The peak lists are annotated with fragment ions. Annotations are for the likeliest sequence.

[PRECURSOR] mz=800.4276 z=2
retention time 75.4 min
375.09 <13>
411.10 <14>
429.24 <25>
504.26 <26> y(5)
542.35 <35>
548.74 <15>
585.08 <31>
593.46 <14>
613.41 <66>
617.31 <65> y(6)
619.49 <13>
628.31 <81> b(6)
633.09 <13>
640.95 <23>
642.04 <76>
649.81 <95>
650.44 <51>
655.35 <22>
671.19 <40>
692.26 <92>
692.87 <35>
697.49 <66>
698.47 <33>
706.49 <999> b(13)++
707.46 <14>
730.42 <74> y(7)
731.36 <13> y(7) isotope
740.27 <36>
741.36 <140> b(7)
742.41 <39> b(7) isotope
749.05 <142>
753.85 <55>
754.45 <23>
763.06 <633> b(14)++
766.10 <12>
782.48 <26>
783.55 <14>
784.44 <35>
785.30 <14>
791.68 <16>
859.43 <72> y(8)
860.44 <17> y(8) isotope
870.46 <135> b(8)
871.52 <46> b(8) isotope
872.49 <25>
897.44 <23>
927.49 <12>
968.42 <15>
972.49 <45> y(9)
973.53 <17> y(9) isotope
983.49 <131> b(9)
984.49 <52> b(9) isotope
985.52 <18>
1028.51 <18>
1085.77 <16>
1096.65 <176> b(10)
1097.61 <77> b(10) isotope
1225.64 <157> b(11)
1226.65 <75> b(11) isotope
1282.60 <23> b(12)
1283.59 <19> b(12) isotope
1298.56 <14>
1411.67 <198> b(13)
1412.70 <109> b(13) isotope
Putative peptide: KGEEALLELLEGEIG
Chance of being right: 99%
PTMs: none | Share of listed intensity explained: 72% | Measured neutral mass: 1598.841 Da | Stretches of unproven order: K1-L6

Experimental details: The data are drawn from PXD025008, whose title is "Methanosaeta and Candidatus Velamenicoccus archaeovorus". Sample details: run type: fraction series; organism: Methanosaeta and Candidatus Velamenicoccus archaeovorus (enrichment culture); material: cells; medium: methanogenic medium with limonene as carbon source; extract: 10 000 S pellet (10kS cells); fraction: gel slice 01. The protease here was trypsin. Recorded with CID fragmentation (instrument: LTQ Orbitrap Velos). The fragment scans are low resolution (about ±0.5 m/z).